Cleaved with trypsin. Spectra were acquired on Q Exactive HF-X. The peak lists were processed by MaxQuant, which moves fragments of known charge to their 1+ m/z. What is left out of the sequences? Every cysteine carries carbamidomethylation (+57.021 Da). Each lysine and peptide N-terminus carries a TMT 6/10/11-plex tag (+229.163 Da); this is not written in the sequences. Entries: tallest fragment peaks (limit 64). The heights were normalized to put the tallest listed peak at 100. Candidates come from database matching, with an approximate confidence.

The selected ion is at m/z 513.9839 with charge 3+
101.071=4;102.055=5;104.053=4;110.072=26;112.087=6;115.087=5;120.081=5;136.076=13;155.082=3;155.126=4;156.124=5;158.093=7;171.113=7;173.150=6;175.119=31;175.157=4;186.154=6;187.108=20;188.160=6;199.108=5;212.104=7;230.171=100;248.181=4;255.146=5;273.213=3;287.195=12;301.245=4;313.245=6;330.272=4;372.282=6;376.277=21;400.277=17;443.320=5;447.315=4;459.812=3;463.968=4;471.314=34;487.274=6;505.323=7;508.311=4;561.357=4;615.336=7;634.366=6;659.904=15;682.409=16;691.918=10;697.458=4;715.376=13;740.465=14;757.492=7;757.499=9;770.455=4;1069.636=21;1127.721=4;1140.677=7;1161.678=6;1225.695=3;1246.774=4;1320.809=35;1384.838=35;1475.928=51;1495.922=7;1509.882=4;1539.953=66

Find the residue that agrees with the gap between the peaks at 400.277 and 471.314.
It works out to 71.037, which fits alanine (A) (residue mass 71.037).

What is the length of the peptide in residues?
A total of 11 residues.

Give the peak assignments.
175.119,y1 +R
757.492,y5
1069.636,y8 +PNT
1140.677,y9 +A
287.195,b1 +G
400.277,b2 +L
471.314,b3 +A
682.409,b5 +PN
158.093,y1-NH3
740.465,y5-NH3
372.282,a2
443.320,a3
508.311,parent-NH3^3
112.087,imm. R-NH3
230.171,tag ion

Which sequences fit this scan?
#1 GLAPNTPGKAR	99%

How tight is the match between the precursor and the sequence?
The error is 0.0 ppm relative to the theoretical m/z of 513.9839.

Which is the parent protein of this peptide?
Protein regulator of cytokinesis 1 (PRC1, O43663), residues 476 to 486.